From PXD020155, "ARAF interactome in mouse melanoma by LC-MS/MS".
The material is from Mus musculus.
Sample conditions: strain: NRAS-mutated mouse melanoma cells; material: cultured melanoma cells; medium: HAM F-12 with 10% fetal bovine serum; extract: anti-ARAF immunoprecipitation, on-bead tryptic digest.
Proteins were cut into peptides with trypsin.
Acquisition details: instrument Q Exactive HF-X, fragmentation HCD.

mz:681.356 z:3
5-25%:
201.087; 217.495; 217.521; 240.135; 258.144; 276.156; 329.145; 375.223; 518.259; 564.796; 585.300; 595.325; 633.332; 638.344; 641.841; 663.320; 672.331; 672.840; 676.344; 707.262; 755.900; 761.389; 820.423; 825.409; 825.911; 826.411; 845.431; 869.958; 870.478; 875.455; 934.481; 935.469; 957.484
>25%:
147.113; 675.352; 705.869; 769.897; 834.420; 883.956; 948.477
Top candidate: EELERQRVELQQEVEK
Certainty: 0.90
Also possible: none in contention
PTMs: none
Elemental formula: C85H144N26O32
Monoisotopic mass: 2041.0440 Da
Bonds covered: 9 of 15
From protein: Transcription factor MafK (Mafk, Q61827)
Protein positions: 77-92
Identified fragments: 834.420 b13^2, 948.477 b15^2, 883.956 b14^2, 675.352 precursor-H2O^3, 147.113 y1, 705.869 b11^2, 769.897 b12^2, 258.144 y2-H2O, 276.156 y2, 638.344 y15^3, 826.411 b13-NH3^2 isotope, 585.300 b9^2, 375.223 y3, 641.841 b10^2, 825.911 b13-NH3^2, 595.325 y14^3, 825.409 b13-H2O^2, 633.332 b10-NH3^2, 761.389 b12-NH3^2